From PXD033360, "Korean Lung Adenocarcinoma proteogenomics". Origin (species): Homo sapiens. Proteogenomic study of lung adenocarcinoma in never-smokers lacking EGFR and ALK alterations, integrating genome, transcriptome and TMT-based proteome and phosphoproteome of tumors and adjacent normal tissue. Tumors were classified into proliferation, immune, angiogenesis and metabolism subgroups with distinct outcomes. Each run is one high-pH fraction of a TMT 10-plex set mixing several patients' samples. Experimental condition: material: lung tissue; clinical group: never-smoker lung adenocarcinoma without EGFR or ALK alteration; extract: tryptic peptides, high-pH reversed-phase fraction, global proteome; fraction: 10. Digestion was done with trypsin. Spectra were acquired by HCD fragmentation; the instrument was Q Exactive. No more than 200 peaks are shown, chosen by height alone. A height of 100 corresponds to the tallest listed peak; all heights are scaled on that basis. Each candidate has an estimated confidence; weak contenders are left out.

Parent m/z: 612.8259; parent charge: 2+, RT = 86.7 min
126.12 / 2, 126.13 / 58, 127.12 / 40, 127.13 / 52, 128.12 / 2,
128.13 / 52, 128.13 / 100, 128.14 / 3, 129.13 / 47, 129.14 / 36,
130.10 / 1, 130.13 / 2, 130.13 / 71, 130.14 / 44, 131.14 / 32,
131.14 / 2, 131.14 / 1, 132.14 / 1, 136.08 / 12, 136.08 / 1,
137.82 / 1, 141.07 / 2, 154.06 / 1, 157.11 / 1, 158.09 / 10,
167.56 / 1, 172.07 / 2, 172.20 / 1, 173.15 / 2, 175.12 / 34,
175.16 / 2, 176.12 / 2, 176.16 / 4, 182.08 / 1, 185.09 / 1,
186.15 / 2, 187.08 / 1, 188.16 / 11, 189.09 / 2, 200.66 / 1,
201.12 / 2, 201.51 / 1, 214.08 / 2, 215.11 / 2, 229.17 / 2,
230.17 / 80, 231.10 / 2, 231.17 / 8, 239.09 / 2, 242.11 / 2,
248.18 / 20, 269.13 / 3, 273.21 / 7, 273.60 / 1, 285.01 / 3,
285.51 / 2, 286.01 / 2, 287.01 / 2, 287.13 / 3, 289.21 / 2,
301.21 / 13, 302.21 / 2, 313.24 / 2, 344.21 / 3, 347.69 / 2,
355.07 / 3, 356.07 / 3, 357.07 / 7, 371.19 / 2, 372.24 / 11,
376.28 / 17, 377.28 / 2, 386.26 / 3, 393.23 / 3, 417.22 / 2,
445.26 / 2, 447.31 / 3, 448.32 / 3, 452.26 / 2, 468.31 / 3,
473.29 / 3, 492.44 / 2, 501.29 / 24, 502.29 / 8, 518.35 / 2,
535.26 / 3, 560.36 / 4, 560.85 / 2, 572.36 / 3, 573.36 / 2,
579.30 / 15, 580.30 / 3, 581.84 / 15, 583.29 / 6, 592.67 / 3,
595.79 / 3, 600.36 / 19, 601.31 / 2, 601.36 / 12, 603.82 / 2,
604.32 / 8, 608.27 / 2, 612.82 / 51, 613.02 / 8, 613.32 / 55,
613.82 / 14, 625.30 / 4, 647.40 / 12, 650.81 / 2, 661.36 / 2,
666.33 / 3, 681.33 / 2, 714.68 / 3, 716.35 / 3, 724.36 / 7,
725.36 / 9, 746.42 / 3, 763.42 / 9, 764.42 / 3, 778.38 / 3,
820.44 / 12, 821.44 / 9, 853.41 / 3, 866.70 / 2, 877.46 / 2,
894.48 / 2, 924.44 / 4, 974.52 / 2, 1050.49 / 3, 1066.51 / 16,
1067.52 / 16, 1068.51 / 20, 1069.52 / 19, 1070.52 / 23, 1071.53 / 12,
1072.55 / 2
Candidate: [+229.1629]-AAEVYGTER, secure
PTMs: a TMT 6/10/11-plex tag on the N-terminus
Elemental formula: C50[13C]4H86N13[15N]O18
Calculated mass: 1223.6349 Da
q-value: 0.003
Precursor neutral mass: 1223.637 Da
Specificity: one end was not made by the enzyme
Stretches of unproven order: T7-E8
Ions assigned:
m/z 128.13: reporter ion
m/z 230.17: cleaved tag
m/z 130.13: reporter ion
m/z 126.13: reporter ion
m/z 127.13: reporter ion
m/z 128.13: reporter ion
m/z 129.13: reporter ion
m/z 130.14: reporter ion
m/z 127.12: reporter ion
m/z 129.14: reporter ion
m/z 175.12: y(1)
m/z 131.14: reporter ion
m/z 501.29: b(3)
m/z 600.36: b(4)
m/z 301.21: b(1)
m/z 601.36: b(4)+i
m/z 820.44: b(6)
m/z 136.08: imm Y
m/z 372.24: b(2)
m/z 158.09: y(1)-NH3
m/z 821.44: b(6)+i
m/z 763.42: b(5)
m/z 231.17: cleaved tag+i
m/z 502.29: b(3)+i
m/z 724.36: y(6)
m/z 273.21: a(1)
m/z 625.30: y(5)
m/z 924.44: y(8)
m/z 128.14: reporter ion
m/z 572.36: a(4)
m/z 473.29: a(3)
m/z 853.41: y(7)
m/z 764.42: b(5)+i
m/z 287.13: y(2)-NH3
m/z 573.36: a(4)+i
m/z 126.12: reporter ion
m/z 608.27: y(5)-NH3
m/z 128.12: reporter ion
m/z 131.14: reporter ion
m/z 603.82: precursor-H2O^2
m/z 176.12: y(1)+i
m/z 130.13: reporter ion
m/z 302.21: b(1)+i
m/z 157.11: y(1)-H2O
m/z 132.14: reporter ion+i
m/z 131.14: reporter ion